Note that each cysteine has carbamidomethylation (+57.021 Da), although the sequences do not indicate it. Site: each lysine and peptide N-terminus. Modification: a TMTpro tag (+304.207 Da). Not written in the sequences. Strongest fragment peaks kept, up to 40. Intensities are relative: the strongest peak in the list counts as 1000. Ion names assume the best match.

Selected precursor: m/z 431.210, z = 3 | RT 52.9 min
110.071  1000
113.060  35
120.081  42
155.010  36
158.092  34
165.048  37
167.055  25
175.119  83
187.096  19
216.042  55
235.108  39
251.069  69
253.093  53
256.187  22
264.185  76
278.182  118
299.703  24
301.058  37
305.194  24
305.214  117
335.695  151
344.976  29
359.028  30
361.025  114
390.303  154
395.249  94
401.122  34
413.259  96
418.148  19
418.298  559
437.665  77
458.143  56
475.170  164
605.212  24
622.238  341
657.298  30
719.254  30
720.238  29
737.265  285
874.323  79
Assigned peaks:
m/z 175.12: y1 +R
m/z 418.15: y2 +Y(+79.97)
m/z 475.17: y3 +G
m/z 622.24: y4 +F
m/z 737.27: y5 +D
m/z 874.32: y6 +H
m/z 437.67: y6++
m/z 418.30: b1 +L
m/z 278.18: b2++ +H
m/z 335.70: b3++ +D
m/z 158.09: y1-NH3
m/z 401.12: y2-NH3
m/z 458.14: y3-NH3
m/z 605.21: y4-NH3
m/z 719.25: y5-H2O
m/z 720.24: y5-NH3
m/z 390.30: a1
m/z 253.09: internal HD
m/z 301.06: internal GY(+79.97)
m/z 110.07: immonium H
m/z 120.08: immonium F
m/z 216.04: immonium Y(ph)
m/z 305.21: whole tag
Possible identities: {"LHDFGY(+79.97)R": "very strong, 99%"}
Mods: phosphorylation on Y6 | Formula: C50[13C]7H84N13[15N]2O17P | Explained intensity: 82% | Backbone bonds with an ion: 6 of 6 | From protein: Nicotinamide phosphoribosyltransferase (NAMPT, P43490) | Taxon: Homo sapiens | Residues whose order the peaks leave open: none

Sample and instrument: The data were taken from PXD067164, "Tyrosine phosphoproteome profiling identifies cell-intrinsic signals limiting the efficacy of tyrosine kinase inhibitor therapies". This sample is of Homo sapiens origin. Conditions of this sample: material: cultured cancer cells; medium: RPMI-1640 with 10% FBS; extract: phosphotyrosine peptide immunoprecipitation then Fe-NTA enrichment. The peptides come from proteins digested with trypsin. Instrument = Orbitrap Exploris 480; fragmentation = HCD.